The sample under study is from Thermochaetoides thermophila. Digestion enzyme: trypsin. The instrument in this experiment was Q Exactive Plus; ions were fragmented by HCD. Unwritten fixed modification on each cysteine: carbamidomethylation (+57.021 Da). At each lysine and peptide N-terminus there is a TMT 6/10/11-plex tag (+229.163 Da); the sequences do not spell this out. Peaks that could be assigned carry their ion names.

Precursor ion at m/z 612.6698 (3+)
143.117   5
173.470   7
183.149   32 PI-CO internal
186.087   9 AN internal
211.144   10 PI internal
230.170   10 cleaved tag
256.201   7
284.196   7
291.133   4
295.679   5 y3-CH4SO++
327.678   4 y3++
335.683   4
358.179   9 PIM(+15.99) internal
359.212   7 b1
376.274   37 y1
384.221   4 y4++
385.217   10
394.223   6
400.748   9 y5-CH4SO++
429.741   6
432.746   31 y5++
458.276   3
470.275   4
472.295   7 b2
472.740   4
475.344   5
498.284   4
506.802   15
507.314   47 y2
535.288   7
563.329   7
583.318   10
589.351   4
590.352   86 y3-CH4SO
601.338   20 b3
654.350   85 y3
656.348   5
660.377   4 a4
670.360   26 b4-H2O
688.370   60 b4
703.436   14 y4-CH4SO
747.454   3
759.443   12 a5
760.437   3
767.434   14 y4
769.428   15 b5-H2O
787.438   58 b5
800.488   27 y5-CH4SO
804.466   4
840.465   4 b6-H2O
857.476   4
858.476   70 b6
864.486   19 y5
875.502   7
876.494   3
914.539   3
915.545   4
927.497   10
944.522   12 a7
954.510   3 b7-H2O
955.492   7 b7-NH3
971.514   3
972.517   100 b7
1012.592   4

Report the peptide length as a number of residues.
12 residues long.

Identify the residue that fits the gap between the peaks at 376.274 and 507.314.
The step is 131.040; methionine (M) has residue mass 131.040 and matches it.

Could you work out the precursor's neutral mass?
1834.988 Da = 3 × (m/z − 1.00728).

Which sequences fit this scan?
ELESVANPIM(+15.99)MK (prob. 0.99)

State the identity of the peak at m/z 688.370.
The signal at m/z 688.370 corresponds to b4, namely the first 4 residues (ELES), charge 1+.

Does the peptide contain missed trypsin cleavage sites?
The peptide contains none.